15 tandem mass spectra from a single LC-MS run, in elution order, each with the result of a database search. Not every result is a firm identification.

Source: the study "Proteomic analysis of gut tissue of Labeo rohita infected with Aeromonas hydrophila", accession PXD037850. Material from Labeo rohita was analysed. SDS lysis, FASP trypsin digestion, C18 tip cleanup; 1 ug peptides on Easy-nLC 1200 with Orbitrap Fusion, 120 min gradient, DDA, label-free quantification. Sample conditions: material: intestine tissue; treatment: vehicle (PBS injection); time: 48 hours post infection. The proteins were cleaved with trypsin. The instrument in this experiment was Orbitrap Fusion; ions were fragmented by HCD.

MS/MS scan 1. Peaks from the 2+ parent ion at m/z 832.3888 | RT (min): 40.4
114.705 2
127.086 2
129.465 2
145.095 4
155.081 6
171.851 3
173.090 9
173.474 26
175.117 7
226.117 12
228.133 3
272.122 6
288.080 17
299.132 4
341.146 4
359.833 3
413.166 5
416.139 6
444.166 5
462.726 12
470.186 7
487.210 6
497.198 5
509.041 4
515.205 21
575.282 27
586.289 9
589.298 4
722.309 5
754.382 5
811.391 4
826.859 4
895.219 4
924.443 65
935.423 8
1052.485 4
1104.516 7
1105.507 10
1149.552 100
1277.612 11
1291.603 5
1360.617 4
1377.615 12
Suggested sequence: DGDVGAPGAP[Oxidation]GPAGPAGER (moderate, 75%)
Neutral mass: 1662.763 Da
Peak annotations:
1149.552,y13
924.443,y10
575.282,y13++
515.205,b6
288.080,b3
462.726,y10++
226.117,int. GAP
1277.612,y15
586.289,y6
175.117,y1
487.210,a6
155.081,int. PG
272.122,int. GDV
722.309,b9-H2O
754.382,y8
444.166,b5
497.198,b6-H2O
811.391,y9
299.132,int. GAP[Oxidation]G
228.133,int. VGA
127.086,int. PG-CO

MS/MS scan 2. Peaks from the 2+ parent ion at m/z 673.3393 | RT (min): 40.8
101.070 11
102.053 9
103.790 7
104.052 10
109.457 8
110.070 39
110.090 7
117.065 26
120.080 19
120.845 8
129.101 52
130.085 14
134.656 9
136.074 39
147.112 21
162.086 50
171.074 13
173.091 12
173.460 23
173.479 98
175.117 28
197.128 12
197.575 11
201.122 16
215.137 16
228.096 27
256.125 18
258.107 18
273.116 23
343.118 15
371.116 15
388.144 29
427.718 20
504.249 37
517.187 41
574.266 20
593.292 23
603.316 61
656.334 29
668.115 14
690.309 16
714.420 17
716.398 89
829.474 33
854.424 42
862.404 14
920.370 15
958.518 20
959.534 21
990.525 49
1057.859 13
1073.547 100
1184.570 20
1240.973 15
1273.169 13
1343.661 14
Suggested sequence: [Carbamidomethyl]-SQDEIIVNSQR (moderate, 70%)
Neutral mass: 1344.664 Da
Peak annotations:
1073.547,y9
716.398,y6
603.316,y5
517.187,b4
504.249,y4
829.474,y7
388.144,b3
175.117,y1
117.065,a1
273.116,b2
958.518,y8
1184.570,y10-NH3
371.116,b3-NH3
101.070,imm. Q
102.053,imm. E

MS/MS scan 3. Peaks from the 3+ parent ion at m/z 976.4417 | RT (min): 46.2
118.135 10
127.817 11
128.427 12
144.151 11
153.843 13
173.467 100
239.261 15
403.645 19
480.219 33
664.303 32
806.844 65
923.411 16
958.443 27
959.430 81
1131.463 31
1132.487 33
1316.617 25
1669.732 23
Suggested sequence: GPP[Oxidation]GPNGAP[Oxidation]GAAGPQGP[Oxidation]PGDVGDPGPM[Oxidation]GGSGQR (very low, 15%); or GP[Oxidation]PGPNGAP[Oxidation]GAAGPQGPP[Oxidation]GDVGDPGPM[Oxidation]GGSGQR (very low, 15%); or GP[Oxidation]PGPNGAP[Oxidation]GAAGPQGP[Oxidation]PGDVGDP[Oxidation]GPMGGSGQR (very low, 5%)
Neutral mass: 2926.303 Da
Peak annotations, taking the likeliest candidate:
959.430,y10
806.844,y17++
1132.487,y25++
480.219,y10++
664.303,b8
1131.463,y12
958.443,b12-H2O
1669.732,y18

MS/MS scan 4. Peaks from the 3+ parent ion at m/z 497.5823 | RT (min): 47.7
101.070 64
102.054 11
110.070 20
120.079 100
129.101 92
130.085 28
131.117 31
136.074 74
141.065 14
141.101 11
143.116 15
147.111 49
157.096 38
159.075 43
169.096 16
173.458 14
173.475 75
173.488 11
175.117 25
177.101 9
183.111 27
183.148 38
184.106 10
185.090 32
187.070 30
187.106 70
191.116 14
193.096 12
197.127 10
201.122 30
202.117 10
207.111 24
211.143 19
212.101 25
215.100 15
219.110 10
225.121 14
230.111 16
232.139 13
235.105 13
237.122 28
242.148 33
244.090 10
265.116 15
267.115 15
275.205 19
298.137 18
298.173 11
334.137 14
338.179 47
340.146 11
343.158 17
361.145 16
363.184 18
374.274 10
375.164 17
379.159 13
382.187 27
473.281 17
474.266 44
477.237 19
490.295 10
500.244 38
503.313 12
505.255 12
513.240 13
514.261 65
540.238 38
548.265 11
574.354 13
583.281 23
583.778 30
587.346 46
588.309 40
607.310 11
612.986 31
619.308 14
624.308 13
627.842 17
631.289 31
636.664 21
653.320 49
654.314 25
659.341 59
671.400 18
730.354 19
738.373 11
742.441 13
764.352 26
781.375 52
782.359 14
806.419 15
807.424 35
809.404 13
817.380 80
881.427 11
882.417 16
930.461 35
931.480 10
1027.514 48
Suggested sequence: [Carbamidomethyl]-ATYAPLSVMHSEK (moderate, 70%)
Neutral mass: 1489.725 Da
Peak annotations:
129.101,y1-H2O
817.380,y7
136.074,imm. Y
514.261,y9++
101.070,a1
147.111,y1
1027.514,y9
500.244,y4
930.461,y8
130.085,y1-NH3
212.101,b2-H2O
110.070,imm. H
730.354,y6
363.184,y3
375.164,b3-H2O
230.111,b2
505.255,y9-H2O++
102.054,imm. E
298.173,int. PLS
202.117,a2

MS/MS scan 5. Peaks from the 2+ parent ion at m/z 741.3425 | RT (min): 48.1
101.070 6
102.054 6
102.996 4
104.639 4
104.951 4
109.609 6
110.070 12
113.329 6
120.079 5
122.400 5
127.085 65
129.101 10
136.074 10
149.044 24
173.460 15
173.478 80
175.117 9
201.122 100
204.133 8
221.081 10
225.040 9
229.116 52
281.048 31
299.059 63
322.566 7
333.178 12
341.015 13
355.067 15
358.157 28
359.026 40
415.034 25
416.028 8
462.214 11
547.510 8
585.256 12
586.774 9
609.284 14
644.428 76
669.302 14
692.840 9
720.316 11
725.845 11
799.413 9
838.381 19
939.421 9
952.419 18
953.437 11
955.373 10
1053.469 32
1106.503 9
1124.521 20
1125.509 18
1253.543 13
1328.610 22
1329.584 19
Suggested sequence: DLEATNTQFEE[Carbamidomethyl]K (low, 60%); or DLEATNTQFEEK[Carbamidomethyl] (very low, 10%)
Neutral mass: 1480.670 Da
Peak annotations, taking the likeliest candidate:
201.122,a2
229.116,b2
1053.469,y8
358.157,b3
1124.521,y9
838.381,y6
952.419,y7
609.284,y4
1253.543,y10
333.178,y2
462.214,y3
720.316,y5-NH3
129.101,y1-H2O
1106.503,y9-H2O
102.054,imm. E
101.070,imm. Q
120.079,imm. F

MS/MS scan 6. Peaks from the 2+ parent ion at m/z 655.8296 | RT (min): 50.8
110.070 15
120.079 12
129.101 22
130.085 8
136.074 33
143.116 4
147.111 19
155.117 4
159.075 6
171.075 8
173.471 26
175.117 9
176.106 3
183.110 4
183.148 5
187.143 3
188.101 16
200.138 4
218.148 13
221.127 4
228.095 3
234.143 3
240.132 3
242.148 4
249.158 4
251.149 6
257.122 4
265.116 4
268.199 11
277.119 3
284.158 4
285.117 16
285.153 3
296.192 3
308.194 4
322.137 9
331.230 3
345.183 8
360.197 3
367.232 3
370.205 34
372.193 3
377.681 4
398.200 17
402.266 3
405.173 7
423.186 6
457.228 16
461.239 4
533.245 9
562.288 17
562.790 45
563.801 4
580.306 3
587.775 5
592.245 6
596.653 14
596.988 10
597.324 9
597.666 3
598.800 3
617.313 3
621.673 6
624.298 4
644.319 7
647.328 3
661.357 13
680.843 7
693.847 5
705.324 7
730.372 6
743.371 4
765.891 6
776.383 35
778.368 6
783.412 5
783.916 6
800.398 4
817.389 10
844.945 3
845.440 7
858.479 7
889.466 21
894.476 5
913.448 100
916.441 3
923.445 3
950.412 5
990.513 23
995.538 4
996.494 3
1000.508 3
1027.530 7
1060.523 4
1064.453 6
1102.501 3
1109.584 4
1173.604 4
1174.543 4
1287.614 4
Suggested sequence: GGP[Oxidation]GLP[Oxidation]GPIGMP[Oxidation]GR (moderate, 75%)
Neutral mass: 1309.645 Da
Peak annotations:
913.448,y9
370.205,a5
398.200,b5
285.117,b4
457.228,y9++
533.245,y5
175.117,y1
345.183,y3
743.371,y7
800.398,y8
284.158,int. P[Oxidation]GL
257.122,a4
372.193,y7++
598.800,y12++
228.095,b3

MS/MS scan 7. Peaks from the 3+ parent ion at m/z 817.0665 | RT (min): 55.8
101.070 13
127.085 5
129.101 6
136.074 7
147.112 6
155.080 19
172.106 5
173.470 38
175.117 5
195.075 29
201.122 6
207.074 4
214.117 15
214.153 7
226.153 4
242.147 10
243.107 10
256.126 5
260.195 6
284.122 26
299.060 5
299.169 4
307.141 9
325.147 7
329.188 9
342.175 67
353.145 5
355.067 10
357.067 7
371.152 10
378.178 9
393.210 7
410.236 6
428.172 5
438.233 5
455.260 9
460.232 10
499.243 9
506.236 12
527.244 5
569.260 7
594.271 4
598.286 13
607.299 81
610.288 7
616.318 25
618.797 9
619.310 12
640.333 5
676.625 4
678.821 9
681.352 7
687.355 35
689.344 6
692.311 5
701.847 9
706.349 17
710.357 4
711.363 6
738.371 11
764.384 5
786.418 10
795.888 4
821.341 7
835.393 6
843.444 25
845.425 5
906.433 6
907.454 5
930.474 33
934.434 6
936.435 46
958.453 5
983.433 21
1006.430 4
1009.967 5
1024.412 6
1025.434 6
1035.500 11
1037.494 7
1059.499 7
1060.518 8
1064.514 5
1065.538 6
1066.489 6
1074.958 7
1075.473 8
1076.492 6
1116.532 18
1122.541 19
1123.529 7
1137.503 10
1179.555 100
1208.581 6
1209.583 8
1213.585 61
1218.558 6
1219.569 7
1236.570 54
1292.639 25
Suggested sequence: GDTGPAGP[Oxidation]KGEPGVPGESGVAGVMGPR (low, 45%); or GDTGP[Oxidation]AGPKGEPGVPGESGVAGVMGPR (very low, 20%); or GDTGPAGPKGEP[Oxidation]GVPGESGVAGVMGPR (very low, 5%)
Neutral mass: 2448.178 Da
Peak annotations, taking the likeliest candidate:
607.299,y13++
1213.585,y13
1236.570,b14
687.355,y7
930.474,y10
284.122,int. GEP
843.444,y9
616.318,y6
983.433,b11
1116.532,y12
598.286,y13-H2O++
460.232,y4
371.152,int. DTGP
1137.503,b13
786.418,y8
618.797,b14++
329.188,y3
1209.583,a14 M+1
610.288,b14-NH3++
1219.569,b14-H2O M+1
1059.499,y11
569.260,b13++
1218.558,b14-H2O
1208.581,a14
527.244,int. PGESGV
256.126,int. TGP
175.117,y1
428.172,b5
299.169,int. GP[Oxidation]K

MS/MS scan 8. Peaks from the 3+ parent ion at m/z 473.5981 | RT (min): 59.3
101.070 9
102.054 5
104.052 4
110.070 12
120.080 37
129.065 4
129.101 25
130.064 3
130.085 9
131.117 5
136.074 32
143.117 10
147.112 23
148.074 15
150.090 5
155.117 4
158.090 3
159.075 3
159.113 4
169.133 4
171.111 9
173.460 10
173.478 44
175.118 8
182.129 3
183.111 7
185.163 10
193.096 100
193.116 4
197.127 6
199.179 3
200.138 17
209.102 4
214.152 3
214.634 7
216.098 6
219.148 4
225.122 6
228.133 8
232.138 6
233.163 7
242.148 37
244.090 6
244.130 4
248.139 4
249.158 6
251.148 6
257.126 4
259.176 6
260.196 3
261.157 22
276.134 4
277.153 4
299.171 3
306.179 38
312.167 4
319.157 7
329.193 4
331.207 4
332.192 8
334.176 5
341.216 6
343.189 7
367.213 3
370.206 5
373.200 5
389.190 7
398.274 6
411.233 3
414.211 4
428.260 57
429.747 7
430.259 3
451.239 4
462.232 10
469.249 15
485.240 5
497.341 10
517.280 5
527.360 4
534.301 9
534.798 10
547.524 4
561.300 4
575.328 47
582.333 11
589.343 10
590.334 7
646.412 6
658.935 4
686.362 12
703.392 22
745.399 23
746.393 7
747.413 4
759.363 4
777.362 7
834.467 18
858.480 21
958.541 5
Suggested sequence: [Carbamidomethyl]-YIQVIYLHANK (moderate, 70%)
Neutral mass: 1417.772 Da
Peak annotations:
193.096,a1
306.179,a2
136.074,imm. Y
129.101,y1-H2O
147.112,y1
745.399,y6
261.157,y2
858.480,y7
469.249,y4
110.070,imm. H
582.333,y5
534.798,y9-NH3++
462.232,b3
130.085,y1-NH3
101.070,imm. Q
332.192,y3
429.747,y7++
341.216,int. IQV
334.176,b2
373.200,y6++
244.130,y2-NH3
414.211,int. YLH
561.300,b4
451.239,y4-H2O

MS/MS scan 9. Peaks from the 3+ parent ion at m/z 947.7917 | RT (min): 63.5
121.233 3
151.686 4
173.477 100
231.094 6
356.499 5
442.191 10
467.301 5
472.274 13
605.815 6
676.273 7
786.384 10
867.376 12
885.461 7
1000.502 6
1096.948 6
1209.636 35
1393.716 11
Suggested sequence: TETQSEPTQDAAEATAPLNVANEPEVK at M+1 (low, 60%)
Neutral mass: 2840.353 Da (M+1 peak)
Peak annotations:
1209.636,y11
472.274,y4
786.384,y7
442.191,b4-H2O
676.273,b6
885.461,y8
231.094,b2

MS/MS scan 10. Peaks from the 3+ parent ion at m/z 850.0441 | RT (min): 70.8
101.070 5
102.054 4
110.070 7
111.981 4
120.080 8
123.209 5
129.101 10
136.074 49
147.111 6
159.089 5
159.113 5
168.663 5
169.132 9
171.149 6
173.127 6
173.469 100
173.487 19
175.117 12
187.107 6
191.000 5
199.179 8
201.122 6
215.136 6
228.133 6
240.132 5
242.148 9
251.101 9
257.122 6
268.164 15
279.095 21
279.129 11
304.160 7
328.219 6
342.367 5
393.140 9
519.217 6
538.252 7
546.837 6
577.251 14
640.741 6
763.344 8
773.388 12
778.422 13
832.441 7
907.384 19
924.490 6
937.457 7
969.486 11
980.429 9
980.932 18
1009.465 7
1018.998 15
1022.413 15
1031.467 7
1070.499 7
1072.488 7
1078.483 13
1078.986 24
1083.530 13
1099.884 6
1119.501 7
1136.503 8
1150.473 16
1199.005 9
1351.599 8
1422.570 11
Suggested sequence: YDNPVC[Carbamidomethyl]VVHNSLQN[Deamidated]GSWGSEER (high, 90%)
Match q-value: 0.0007
Neutral mass: 2547.110 Da
Peak annotations:
136.074,imm. Y
1078.986,y19++ M+1
279.095,b2
907.384,y8
980.932,y17++ M+1
1150.473,y10
1022.413,y9
577.251,y5
1078.483,y19++
175.117,y1
393.140,b3
251.101,a2
980.429,y17++
763.344,y6
304.160,y2
110.070,imm. H
159.089,imm. W
101.070,imm. Q
102.054,imm. E

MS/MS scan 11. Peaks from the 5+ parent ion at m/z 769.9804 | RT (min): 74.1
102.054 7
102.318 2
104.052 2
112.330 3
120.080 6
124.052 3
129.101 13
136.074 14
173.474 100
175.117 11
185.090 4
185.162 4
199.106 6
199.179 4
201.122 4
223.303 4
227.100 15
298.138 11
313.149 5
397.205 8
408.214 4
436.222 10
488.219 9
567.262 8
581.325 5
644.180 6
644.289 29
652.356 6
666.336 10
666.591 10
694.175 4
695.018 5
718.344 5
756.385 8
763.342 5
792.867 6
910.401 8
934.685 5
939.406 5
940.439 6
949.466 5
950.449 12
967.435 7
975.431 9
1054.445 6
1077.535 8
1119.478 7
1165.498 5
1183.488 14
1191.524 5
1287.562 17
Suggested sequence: ANIHMVEDGSEPEAVLAALGQKPSIPAGSPDDEKTDR at M+1 (high, 90%)
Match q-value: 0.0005
Neutral mass: 3844.866 Da (M+1 peak)
Peak annotations:
644.289,y12++
1287.562,y12
1183.488,b11
298.138,int. PEA
175.117,y1
436.222,b4
666.336,b6
488.219,y8++
975.431,y8
910.401,b8
567.262,b5
397.205,int. PEAV
102.054,imm. E
967.435,b9
1119.478,y10
1054.445,b10
792.867,y15++
940.439,y18-H2O++
949.466,y18++
581.325,int. PEAVLA
1165.498,b11-H2O
763.342,y6
718.344,y21+++
313.149,int. PAGS
104.052,imm. M

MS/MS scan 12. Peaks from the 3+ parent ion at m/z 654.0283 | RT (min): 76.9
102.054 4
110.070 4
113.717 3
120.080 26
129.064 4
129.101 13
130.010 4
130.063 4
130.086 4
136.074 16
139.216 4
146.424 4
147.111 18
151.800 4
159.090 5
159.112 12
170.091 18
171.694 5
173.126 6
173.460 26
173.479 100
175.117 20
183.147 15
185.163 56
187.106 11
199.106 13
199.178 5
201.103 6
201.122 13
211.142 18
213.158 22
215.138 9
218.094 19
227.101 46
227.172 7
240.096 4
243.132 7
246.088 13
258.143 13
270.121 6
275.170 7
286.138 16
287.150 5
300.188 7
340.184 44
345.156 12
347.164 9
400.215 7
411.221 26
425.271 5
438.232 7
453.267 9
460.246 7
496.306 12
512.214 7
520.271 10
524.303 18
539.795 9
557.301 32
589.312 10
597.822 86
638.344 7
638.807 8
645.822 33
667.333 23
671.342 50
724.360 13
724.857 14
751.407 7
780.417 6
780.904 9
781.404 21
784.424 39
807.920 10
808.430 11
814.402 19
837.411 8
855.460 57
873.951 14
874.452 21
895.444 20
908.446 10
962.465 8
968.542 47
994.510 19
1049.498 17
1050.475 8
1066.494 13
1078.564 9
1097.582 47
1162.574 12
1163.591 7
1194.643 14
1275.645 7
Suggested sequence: LVSVLGDLLSTKDENVEK at M+1 (very high, 98%)
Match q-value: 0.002
Neutral mass: 1959.063 Da (M+1 peak)
Peak annotations:
185.163,a2
213.158,b2
781.404,y14++ M+1
874.452,y16++ M+1
147.111,y1
1049.498,y9
724.857,y13++ M+1
873.951,y16++
129.101,y1-H2O
724.360,y13++
258.143,y2-H2O
1162.574,y10
780.904,y14++
962.465,y8
638.344,y11++
300.188,b3
130.086,y1-NH3
102.054,imm. E

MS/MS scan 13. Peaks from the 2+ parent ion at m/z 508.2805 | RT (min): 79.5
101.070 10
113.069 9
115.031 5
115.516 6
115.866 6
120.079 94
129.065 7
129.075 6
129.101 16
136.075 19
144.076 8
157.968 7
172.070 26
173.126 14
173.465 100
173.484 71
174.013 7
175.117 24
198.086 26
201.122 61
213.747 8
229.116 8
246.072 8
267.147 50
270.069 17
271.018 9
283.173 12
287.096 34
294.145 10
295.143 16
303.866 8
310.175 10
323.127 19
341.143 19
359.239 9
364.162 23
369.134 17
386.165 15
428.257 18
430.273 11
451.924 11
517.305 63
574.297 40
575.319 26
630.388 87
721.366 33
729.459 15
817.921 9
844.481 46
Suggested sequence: [Carbamyl]-QDVLSAIAR (moderate, 80%)
Neutral mass: 1014.546 Da
Peak annotations:
630.388,y6
517.305,y5
844.481,y8
287.096,b2
172.070,b1
175.117,y1
270.069,b2-NH3
369.134,b3-NH3
386.165,b3
729.459,y7
430.273,y4
101.070,imm. Q
359.239,y3
144.076,a1

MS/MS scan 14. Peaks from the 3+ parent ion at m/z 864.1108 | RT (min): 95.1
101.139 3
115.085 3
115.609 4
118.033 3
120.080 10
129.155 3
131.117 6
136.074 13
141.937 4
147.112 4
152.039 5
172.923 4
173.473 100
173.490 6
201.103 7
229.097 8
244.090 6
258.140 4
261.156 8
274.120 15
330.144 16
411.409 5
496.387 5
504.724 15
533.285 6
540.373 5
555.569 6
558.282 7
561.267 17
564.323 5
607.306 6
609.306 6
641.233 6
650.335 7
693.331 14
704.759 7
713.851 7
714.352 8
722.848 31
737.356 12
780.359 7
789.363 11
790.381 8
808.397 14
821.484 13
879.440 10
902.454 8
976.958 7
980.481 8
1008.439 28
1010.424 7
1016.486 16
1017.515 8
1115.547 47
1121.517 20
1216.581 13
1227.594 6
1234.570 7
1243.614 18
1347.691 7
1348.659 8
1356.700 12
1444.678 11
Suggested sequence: [Carbamyl]-GHLDNISNNLLIGAVNIENDAVNK (moderate, 80%)
Neutral mass: 2589.311 Da
Peak annotations:
1115.547,y10
1008.439,b9
1121.517,b10
1243.614,y12
561.267,b10++
1016.486,y9
504.724,b9++
693.331,b6
1216.581,b11-H2O
1356.700,y13
789.363,y7
261.156,y2
902.454,y8
1347.691,b12
558.282,y10++
780.359,b7
609.306,b11-NH3++
147.112,y1

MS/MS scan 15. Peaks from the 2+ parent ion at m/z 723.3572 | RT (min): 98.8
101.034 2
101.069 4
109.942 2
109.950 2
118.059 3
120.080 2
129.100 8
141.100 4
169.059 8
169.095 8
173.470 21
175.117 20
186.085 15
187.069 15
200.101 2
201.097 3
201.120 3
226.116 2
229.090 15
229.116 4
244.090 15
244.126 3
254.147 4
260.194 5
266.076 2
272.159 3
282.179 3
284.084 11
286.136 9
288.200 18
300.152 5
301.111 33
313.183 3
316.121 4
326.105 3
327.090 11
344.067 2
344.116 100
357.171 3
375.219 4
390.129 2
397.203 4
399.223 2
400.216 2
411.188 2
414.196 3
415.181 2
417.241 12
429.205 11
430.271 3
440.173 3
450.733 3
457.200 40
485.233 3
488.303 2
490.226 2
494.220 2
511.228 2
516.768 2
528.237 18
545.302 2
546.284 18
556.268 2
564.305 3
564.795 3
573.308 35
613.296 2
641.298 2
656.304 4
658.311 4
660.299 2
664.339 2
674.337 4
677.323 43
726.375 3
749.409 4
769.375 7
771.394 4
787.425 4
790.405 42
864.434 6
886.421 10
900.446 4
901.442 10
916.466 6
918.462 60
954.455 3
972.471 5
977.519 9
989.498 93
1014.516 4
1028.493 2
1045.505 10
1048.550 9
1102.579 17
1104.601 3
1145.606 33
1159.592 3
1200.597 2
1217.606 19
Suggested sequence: [Carbamyl]-GQDLAQIMEEIR (high, 90%)
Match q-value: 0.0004
Neutral mass: 1444.700 Da
Peak annotations:
344.116,b3
989.498,y8
918.462,y7
677.323,y5
790.405,y6
457.200,b4
175.117,y1
1217.606,y10
528.237,b5
288.200,y2
546.284,y4
1102.579,y9
244.090,int. QD
229.090,b2
417.241,y3
429.205,a4
327.090,b3-NH3
901.442,y7-NH3
769.375,b7
972.471,y8-NH3
300.152,int. DLA
900.446,y7-H2O
316.121,a3
101.069,imm. Q
229.116,int. DL
440.173,b4-NH3
313.183,int. LAQ
326.105,b3-H2O
357.171,int. QDL
201.097,a2
450.733,y7-H2O++
201.120,int. DL-CO
390.129,int. MEE
101.034,b1
660.299,y5-NH3
400.216,y3-NH3
200.101,int. AQ